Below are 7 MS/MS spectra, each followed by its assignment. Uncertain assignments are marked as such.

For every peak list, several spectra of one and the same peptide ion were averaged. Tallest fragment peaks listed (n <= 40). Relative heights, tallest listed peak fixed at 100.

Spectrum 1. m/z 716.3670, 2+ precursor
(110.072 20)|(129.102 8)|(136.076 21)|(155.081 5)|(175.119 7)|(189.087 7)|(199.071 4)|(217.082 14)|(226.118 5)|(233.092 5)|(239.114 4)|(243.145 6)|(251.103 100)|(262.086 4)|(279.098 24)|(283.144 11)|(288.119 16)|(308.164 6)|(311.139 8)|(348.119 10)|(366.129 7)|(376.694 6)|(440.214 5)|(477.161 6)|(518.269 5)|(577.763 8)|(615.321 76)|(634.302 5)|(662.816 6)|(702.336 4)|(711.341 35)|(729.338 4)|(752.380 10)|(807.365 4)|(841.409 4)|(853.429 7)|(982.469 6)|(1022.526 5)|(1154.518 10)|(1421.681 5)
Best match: FYVSYQGQQALK
Estimated probability: 60%
Ions assigned:
(110.072 20) [?]|(129.102 8) [y1-H2O+]|(136.076 21) [Imm-Y]|(155.081 5) [?]|(175.119 7) [?]|(189.087 7) [?]|(199.071 4) [?]|(217.082 14) [?]|(226.118 5) [?]|(233.092 5) [?]|(239.114 4) [?]|(243.145 6) [?]|(251.103 100) [?]|(262.086 4) [?]|(279.098 24) [?]|(283.144 11) [a2+]|(288.119 16) [?]|(308.164 6) [?]|(311.139 8) [b2+]|(348.119 10) [?]|(366.129 7) [?]|(376.694 6) [?]|(440.214 5) [?]|(477.161 6) [?]|(518.269 5) [?]|(577.763 8) [?]|(615.321 76) [?]|(634.302 5) [y11-NH3++]|(662.816 6) [?]|(702.336 4) [?]|(711.341 35) [?]|(729.338 4) [?]|(752.380 10) [?]|(807.365 4) [?]|(841.409 4) [?]|(853.429 7) [?]|(982.469 6) [?]|(1022.526 5) [y9+]|(1154.518 10) [b10-H2O+]|(1421.681 5) [?]

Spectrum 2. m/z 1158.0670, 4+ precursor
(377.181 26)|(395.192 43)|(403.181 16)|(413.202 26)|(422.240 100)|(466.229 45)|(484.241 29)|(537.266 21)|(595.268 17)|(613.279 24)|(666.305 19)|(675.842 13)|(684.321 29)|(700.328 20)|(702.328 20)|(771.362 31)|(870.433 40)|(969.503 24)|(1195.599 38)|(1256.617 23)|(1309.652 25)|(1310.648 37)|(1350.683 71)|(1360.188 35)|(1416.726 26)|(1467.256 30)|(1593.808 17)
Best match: EVTTAEAYSWTQGSWTLTGGLPEAKKEDELPFHVVAYDFGAK
Estimated probability: 60%
Ions assigned:
(377.181 26) [y7-H2O++]|(395.192 43) [?]|(403.181 16) [int. TTAE]|(413.202 26) [b4-H2O+]|(422.240 100) [y4+]|(466.229 45) [?]|(484.241 29) [b5-H2O+]|(537.266 21) [y5+]|(595.268 17) [?]|(613.279 24) [b6-H2O+]|(666.305 19) [?]|(675.842 13) [y12++]|(684.321 29) [b7-H2O+]|(700.328 20) [y6+]|(702.328 20) [b7+]|(771.362 31) [y7+]|(870.433 40) [y8+]|(969.503 24) [y9+]|(1195.599 38) [y21++]|(1256.617 23) [?]|(1309.652 25) [?]|(1310.648 37) [b36+++]|(1350.683 71) [y12+]|(1360.188 35) [?]|(1416.726 26) [?]|(1467.256 30) [?]|(1593.808 17) [?]

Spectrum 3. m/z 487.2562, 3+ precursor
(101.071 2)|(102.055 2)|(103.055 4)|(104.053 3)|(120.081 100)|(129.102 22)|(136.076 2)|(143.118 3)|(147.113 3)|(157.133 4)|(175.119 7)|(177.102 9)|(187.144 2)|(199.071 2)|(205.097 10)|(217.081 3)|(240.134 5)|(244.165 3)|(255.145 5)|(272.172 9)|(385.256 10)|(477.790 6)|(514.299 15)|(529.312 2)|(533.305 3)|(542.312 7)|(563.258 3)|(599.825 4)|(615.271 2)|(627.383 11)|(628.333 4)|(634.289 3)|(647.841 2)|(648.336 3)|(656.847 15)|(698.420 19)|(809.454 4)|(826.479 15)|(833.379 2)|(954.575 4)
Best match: FGGN(deam)EKQALELPR
Estimated probability: 99%
PTMs: deamidation on N4 | Calculated monoisotopic mass: 1458.7467 Da
Ions assigned:
(101.071 2) [Imm-Q]|(102.055 2) [Imm-E]|(103.055 4) [?]|(104.053 3) [?]|(120.081 100) [Imm-F]|(129.102 22) [?]|(136.076 2) [?]|(143.118 3) [?]|(147.113 3) [?]|(157.133 4) [?]|(175.119 7) [y1+]|(177.102 9) [a2+]|(187.144 2) [?]|(199.071 2) [?]|(205.097 10) [b2+]|(217.081 3) [?]|(240.134 5) [?]|(244.165 3) [?]|(255.145 5) [y2-NH3+]|(272.172 9) [y2+]|(385.256 10) [y3+]|(477.790 6) [y8++]|(514.299 15) [y4+]|(529.312 2) [?]|(533.305 3) [y9-H2O++]|(542.312 7) [y9++]|(563.258 3) [?]|(599.825 4) [y10++]|(615.271 2) [?]|(627.383 11) [y5+]|(628.333 4) [y11++]|(634.289 3) [b6+]|(647.841 2) [y12-H2O++]|(648.336 3) [y12-NH3++]|(656.847 15) [y12++]|(698.420 19) [y6+]|(809.454 4) [y7-NH3+]|(826.479 15) [y7+]|(833.379 2) [b8+]|(954.575 4) [y8+]

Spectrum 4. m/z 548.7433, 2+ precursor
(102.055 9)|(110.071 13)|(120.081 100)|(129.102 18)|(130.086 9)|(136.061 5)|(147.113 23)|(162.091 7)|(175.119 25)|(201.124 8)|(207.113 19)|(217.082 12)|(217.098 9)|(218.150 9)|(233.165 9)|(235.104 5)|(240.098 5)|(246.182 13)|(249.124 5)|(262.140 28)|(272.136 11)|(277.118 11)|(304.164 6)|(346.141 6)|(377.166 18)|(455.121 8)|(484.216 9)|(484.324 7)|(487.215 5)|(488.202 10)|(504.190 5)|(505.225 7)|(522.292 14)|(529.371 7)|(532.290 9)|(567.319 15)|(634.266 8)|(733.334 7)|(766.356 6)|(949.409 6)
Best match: FSEVEQN(deam)DK
Estimated probability: 99%
PTMs: deamidation on N7 | Calculated monoisotopic mass: 1095.4720 Da
Ions assigned:
(102.055 9) [Imm-E]|(110.071 13) [?]|(120.081 100) [Imm-F]|(129.102 18) [y1-H2O+]|(130.086 9) [y1-NH3+]|(136.061 5) [?]|(147.113 23) [y1+]|(162.091 7) [?]|(175.119 25) [?]|(201.124 8) [?]|(207.113 19) [a2+]|(217.082 12) [int. SE]|(217.098 9) [b2-H2O+]|(218.150 9) [?]|(233.165 9) [?]|(235.104 5) [b2+]|(240.098 5) [?]|(246.182 13) [?]|(249.124 5) [?]|(262.140 28) [y2+]|(272.136 11) [?]|(277.118 11) [?]|(304.164 6) [?]|(346.141 6) [b3-H2O+]|(377.166 18) [y3+]|(455.121 8) [?]|(484.216 9) [?]|(484.324 7) [?]|(487.215 5) [y4-H2O+]|(488.202 10) [y4-NH3+]|(504.190 5) [?]|(505.225 7) [y4+]|(522.292 14) [?]|(529.371 7) [?]|(532.290 9) [?]|(567.319 15) [?]|(634.266 8) [y5+]|(733.334 7) [y6+]|(766.356 6) [?]|(949.409 6) [y8+]

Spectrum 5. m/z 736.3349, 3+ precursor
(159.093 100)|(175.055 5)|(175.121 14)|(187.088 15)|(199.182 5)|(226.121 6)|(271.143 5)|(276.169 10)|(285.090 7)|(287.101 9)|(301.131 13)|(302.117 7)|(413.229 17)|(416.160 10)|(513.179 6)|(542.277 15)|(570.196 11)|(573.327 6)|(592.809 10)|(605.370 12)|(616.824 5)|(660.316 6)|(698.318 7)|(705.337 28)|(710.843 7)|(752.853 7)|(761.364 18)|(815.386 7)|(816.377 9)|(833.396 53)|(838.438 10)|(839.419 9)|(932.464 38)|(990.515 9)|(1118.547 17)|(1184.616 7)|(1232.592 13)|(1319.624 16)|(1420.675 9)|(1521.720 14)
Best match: GGWDNGVTTSNWVQYEHTR
Estimated probability: 99%
PTMs: none | Calculated monoisotopic mass: 2205.9828 Da
Ions assigned:
(159.093 100) [Imm-W]|(175.055 5) [?]|(175.121 14) [y1+]|(187.088 15) [?]|(199.182 5) [?]|(226.121 6) [?]|(271.143 5) [int. NGV]|(276.169 10) [y2+]|(285.090 7) [?]|(287.101 9) [int. DNG]|(301.131 13) [b3+]|(302.117 7) [int. WD]|(413.229 17) [y3+]|(416.160 10) [b4+]|(513.179 6) [b5-NH3+]|(542.277 15) [y4+]|(570.196 11) [b6-NH3+]|(573.327 6) [?]|(592.809 10) [?]|(605.370 12) [?]|(616.824 5) [?]|(660.316 6) [y10++]|(698.318 7) [y17+++]|(705.337 28) [y5+]|(710.843 7) [y11++]|(752.853 7) [y12-NH3++]|(761.364 18) [y12++]|(815.386 7) [y6-H2O+]|(816.377 9) [y6-NH3+]|(833.396 53) [y6+]|(838.438 10) [?]|(839.419 9) [?]|(932.464 38) [y7+]|(990.515 9) [?]|(1118.547 17) [y8+]|(1184.616 7) [?]|(1232.592 13) [y9+]|(1319.624 16) [y10+]|(1420.675 9) [y11+]|(1521.720 14) [y12+]

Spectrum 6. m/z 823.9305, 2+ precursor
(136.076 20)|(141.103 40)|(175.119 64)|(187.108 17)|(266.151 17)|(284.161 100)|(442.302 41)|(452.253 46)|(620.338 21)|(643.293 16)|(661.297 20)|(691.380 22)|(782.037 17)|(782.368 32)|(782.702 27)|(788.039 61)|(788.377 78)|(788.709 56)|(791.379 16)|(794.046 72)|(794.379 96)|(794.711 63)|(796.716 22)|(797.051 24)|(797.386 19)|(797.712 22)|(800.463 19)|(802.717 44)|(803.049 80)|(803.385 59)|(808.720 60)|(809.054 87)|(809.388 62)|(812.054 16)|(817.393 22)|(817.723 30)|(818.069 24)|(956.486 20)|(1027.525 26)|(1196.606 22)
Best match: FGQGEAAPVVAPAPAPAP
Estimated probability: 90%
PTMs: none | Calculated monoisotopic mass: 1645.8464 Da
Ions assigned:
(136.076 20) [?]|(141.103 40) [?]|(175.119 64) [?]|(187.108 17) [y2+]|(266.151 17) [y3-H2O+]|(284.161 100) [y3+]|(442.302 41) [?]|(452.253 46) [y5+]|(620.338 21) [y7+]|(643.293 16) [?]|(661.297 20) [b7+]|(691.380 22) [y8+]|(782.037 17) [?]|(782.368 32) [?]|(782.702 27) [?]|(788.039 61) [?]|(788.377 78) [?]|(788.709 56) [?]|(791.379 16) [?]|(794.046 72) [?]|(794.379 96) [?]|(794.711 63) [?]|(796.716 22) [?]|(797.051 24) [?]|(797.386 19) [?]|(797.712 22) [?]|(800.463 19) [?]|(802.717 44) [?]|(803.049 80) [?]|(803.385 59) [?]|(808.720 60) [?]|(809.054 87) [?]|(809.388 62) [?]|(812.054 16) [?]|(817.393 22) [?]|(817.723 30) [?]|(818.069 24) [?]|(956.486 20) [b10+]|(1027.525 26) [b11+]|(1196.606 22) [?]

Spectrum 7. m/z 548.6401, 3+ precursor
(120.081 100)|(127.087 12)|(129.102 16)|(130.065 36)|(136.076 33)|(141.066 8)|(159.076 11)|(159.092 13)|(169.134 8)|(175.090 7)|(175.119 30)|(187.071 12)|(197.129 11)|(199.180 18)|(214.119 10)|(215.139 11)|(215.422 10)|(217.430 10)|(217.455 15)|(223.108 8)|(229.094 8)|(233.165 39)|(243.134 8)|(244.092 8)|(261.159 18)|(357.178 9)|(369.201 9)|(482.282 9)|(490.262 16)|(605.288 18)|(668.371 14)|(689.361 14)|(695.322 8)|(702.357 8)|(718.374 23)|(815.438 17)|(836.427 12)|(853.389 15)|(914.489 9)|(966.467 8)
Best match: FLLIN(deam)NLFWLHGR
Estimated probability: 55%
Not ruled out: FLLINN(deam)LFWLHGR 45%
The fragments leave the site open.
Ions assigned for the leading candidate:
(120.081 100) [Imm-F]|(127.087 12) [?]|(129.102 16) [?]|(130.065 36) [?]|(136.076 33) [?]|(141.066 8) [?]|(159.076 11) [?]|(159.092 13) [Imm-W]|(169.134 8) [?]|(175.090 7) [?]|(175.119 30) [y1+]|(187.071 12) [?]|(197.129 11) [?]|(199.180 18) [?]|(214.119 10) [?]|(215.139 11) [?]|(215.422 10) [?]|(217.430 10) [?]|(217.455 15) [?]|(223.108 8) [?]|(229.094 8) [?]|(233.165 39) [a2+]|(243.134 8) [?]|(244.092 8) [?]|(261.159 18) [b2+]|(357.178 9) [?]|(369.201 9) [y3+]|(482.282 9) [y4+]|(490.262 16) [?]|(605.288 18) [?]|(668.371 14) [y5+]|(689.361 14) [?]|(695.322 8) [?]|(702.357 8) [?]|(718.374 23) [?]|(815.438 17) [y6+]|(836.427 12) [?]|(853.389 15) [?]|(914.489 9) [?]|(966.467 8) [?]

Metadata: Taxonomy: Escherichia coli. Ion dissociation was performed by HCD.